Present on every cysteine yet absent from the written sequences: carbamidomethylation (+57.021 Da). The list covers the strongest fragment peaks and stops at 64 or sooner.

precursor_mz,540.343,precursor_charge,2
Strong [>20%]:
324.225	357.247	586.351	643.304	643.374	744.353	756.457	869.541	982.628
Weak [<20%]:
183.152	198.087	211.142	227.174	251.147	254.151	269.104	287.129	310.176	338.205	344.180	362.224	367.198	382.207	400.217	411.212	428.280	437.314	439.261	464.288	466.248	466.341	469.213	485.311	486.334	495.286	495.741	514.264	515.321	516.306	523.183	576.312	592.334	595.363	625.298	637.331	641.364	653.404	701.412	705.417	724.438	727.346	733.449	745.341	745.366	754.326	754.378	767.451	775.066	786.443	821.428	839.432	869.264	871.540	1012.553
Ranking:
1. PILLGASAPLK (very strong, 99%)
Modifications: none
Elemental formula: C51H90N12O13
Bond coverage: 8 of 10
Protein: von Willebrand factor A domain-containing protein 5A (VWA5A, O00534)
Protein positions: 611-621
Species: Homo sapiens
Residues whose order the peaks leave open: P9-K11
Marked peaks: {"y9": 869.541, "y7": 643.374, "y8": 756.457, "y3": 357.247, "b3": 324.225, "y10": 982.628, "y6": 586.351, "y5": 515.321, "y4": 428.280, "b4": 437.314, "b2": 211.142, "a2": 183.152, "b8-H2O": 705.417, "internal IL": 227.174}

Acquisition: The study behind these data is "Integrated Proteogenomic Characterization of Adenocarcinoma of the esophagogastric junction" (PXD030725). The sample was taken from Homo sapiens. Experimental condition: material: esophagogastric junction tissue. Cleaved with trypsin. Which instrument? autoflex.